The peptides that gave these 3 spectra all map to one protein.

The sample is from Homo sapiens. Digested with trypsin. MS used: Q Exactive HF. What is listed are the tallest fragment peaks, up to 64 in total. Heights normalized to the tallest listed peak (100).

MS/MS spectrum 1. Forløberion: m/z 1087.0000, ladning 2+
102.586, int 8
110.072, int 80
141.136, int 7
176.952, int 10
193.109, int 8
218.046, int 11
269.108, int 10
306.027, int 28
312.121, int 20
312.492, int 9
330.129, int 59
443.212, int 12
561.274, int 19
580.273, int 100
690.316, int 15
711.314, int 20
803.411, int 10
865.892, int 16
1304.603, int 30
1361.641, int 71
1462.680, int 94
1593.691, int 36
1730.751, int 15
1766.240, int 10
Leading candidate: (ac)-ASEIHMTGPMC(cam)LIENTNGR
Probability: 0.99
Assignments: 110.072 [imm. H]; 269.108 [HM internal]; 312.121 [b3-H2O]; 330.129 [b3]; 443.212 [b4]; 561.274 [y5]; 580.273 [b5]; 690.316 [y6]; 711.314 [b6]; 865.892 [y15++]; 1304.603 [y11]; 1361.641 [y12]; 1462.680 [y13]

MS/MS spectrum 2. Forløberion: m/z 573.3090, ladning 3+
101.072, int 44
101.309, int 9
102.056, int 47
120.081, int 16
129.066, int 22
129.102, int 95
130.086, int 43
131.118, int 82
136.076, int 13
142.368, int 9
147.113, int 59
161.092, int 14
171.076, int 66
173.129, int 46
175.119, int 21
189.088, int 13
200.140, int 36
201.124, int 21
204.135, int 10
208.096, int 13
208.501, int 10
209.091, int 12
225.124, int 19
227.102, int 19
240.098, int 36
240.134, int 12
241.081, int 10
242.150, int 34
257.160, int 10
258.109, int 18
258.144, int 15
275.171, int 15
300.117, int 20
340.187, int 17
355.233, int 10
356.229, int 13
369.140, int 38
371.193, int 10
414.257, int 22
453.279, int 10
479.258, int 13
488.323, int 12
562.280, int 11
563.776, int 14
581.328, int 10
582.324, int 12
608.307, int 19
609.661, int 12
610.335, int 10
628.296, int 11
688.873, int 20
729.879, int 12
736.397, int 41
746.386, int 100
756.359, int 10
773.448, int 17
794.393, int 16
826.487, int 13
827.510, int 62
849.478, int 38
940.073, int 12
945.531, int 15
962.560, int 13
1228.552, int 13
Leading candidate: LQEQEQLLKEGFQK
Probability: 0.99
Assignments: 101.072 [imm. Q]; 102.056 [imm. E]; 120.081 [imm. F]; 129.102 [y1-H2O]; 130.086 [y1-NH3]; 147.113 [y1]; 225.124 [b2-NH3]; 240.134 [y4++]; 242.150 [b2]; 257.160 [y2-H2O]; 258.144 [y2-NH3]; 275.171 [y2]; 355.233 [QLL internal]; 371.193 [b3]; 479.258 [y4]; 608.307 [y5]; 610.335 [y10++]; 628.296 [b5]; 729.879 [y12-H2O++]; 736.397 [y6]; 756.359 [b6]; 794.393 [y13-NH3++]; 849.478 [y7]; 945.531 [y8-NH3]; 962.560 [y8]

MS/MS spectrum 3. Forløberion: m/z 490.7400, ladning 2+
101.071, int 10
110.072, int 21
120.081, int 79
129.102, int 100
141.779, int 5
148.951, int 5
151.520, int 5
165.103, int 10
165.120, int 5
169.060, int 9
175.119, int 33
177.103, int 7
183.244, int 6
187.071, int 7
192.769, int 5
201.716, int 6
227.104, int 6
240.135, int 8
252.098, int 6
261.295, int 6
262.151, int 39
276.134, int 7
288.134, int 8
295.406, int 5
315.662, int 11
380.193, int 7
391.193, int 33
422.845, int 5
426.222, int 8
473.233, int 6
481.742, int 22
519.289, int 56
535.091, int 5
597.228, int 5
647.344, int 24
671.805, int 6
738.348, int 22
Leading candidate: EGFQKESR
Probability: 0.90
Assignments: 101.071 [imm. Q]; 120.081 [imm. F]; 169.060 [b2-H2O]; 175.119 [y1]; 187.071 [b2]; 262.151 [y2]; 276.134 [FQ internal]; 315.662 [y5-NH3++]; 391.193 [y3]; 426.222 [y7++]; 473.233 [QKES internal]; 481.742 [precursor-H2O++]; 519.289 [y4]; 647.344 [y5]

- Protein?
  Guanylate-binding protein 1 (GBP1, P32455).

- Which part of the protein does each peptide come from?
  ASEIHMTGPMCLIENTNGR (2-20), LQEQEQLLKEGFQK (554-567), EGFQKESR (563-570).

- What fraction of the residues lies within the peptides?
  Residue count: 36 covered of 592 total (6%).